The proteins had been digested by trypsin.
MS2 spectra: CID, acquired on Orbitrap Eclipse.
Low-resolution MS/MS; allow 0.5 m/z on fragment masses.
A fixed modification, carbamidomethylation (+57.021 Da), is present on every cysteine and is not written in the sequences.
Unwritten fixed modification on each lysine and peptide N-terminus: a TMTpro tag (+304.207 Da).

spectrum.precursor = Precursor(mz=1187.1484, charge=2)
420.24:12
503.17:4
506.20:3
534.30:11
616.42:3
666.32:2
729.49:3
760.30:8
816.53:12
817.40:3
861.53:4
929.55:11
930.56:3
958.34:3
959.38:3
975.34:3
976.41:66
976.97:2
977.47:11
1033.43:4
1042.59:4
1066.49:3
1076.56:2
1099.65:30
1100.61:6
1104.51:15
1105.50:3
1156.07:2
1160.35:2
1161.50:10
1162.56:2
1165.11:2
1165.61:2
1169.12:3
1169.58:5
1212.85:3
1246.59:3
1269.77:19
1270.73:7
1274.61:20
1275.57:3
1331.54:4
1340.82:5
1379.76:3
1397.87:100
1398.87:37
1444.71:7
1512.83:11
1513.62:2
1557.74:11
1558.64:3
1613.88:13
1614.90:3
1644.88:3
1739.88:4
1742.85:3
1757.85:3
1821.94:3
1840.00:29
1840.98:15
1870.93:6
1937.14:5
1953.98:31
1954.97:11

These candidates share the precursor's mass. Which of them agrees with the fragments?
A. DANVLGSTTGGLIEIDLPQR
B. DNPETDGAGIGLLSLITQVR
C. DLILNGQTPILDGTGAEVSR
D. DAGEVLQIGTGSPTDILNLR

Option B: DNPETDGAGIGLLSLITQVR.

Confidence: 0.99
Fragment ions:
y14: 1397.87
b6: 976.41
y14 isotope: 1398.87
y19: 1953.98
y10: 1099.65
y18: 1840.00
b10: 1274.61
y12: 1269.77
b8: 1104.51
y18 isotope: 1840.98
y16: 1613.88
b1: 420.24
y7: 816.53
y15: 1512.83
b13: 1557.74
b2: 534.30
y8: 929.55
b9: 1161.50
b4: 760.30
y12 isotope: 1270.73
b12: 1444.71
b16: 1870.93
y10 isotope: 1100.61
y13: 1340.82
y19-NH3: 1937.14
b7: 1033.43
b15-H2O: 1739.88
b5: 861.53
y9: 1042.59
y4: 503.17
b11: 1331.54
b8 isotope: 1105.50
b6-H2O: 958.34
a10: 1246.59
b14: 1644.88
y14-H2O: 1379.76
y11: 1212.85
y16 isotope: 1614.90
y17: 1742.85
y5: 616.42
b15: 1757.85
y7 isotope: 817.40
y8 isotope: 930.56
y6: 729.49
b13 isotope: 1558.64
y18-H2O: 1821.94
a2: 506.20
b10 isotope: 1275.57
a8: 1076.56
b9 isotope: 1162.56